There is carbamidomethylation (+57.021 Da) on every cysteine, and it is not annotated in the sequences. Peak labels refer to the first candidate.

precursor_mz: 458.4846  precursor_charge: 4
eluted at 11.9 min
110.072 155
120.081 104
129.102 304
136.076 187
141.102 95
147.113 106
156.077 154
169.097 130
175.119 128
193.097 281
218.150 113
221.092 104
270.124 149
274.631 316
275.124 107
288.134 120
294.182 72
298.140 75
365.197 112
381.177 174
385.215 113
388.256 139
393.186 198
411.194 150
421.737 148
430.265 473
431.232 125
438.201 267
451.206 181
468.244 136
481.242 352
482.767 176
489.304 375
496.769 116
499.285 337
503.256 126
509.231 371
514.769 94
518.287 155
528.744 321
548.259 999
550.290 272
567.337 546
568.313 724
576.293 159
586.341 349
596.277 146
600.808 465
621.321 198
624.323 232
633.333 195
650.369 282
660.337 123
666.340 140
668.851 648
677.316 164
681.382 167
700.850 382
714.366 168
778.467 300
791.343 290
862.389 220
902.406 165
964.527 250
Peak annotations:
  110.072 imm. H
  136.076 imm. Y
  175.119 y1
  193.097 a2
  221.092 b2
  298.140 internal-PAE
  421.737 y7^2
  431.232 b4
  482.767 y9-CH4SO^2
  514.769 y9^2
  518.287 y10-CH4SO^2
  550.290 y10^2
  567.337 y5
  600.808 y11^2
  650.369 y6-CH4SO
  668.851 y13-CH4SO^2
  700.850 y13^2
  714.366 y6
  778.467 y7-CH4SO
  964.527 y9-CH4SO
What it could be:
- GYIPAETAADKM[Oxidation]HGVVR (firm)
Elemental formula: C79H127N23O25S; Share of listed intensity explained: 33%; Backbone bonds with an ion: 9 of 16; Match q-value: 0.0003; Order not fixed by the main ion series: G1-Y2, I3-P4, A5-E6, A9-D10, H13-V16

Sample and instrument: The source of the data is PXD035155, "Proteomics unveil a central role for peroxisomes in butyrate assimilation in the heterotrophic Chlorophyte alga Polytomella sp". Taxonomy: Polytomella sp. SAG 198.80. Sample conditions: strain: SAG 198.80; material: cells; medium: HBP medium with butyrate (1 gC/L); time: exponential growth phase. The proteins were cleaved with trypsin. The mass spectrometer was Q Exactive HF.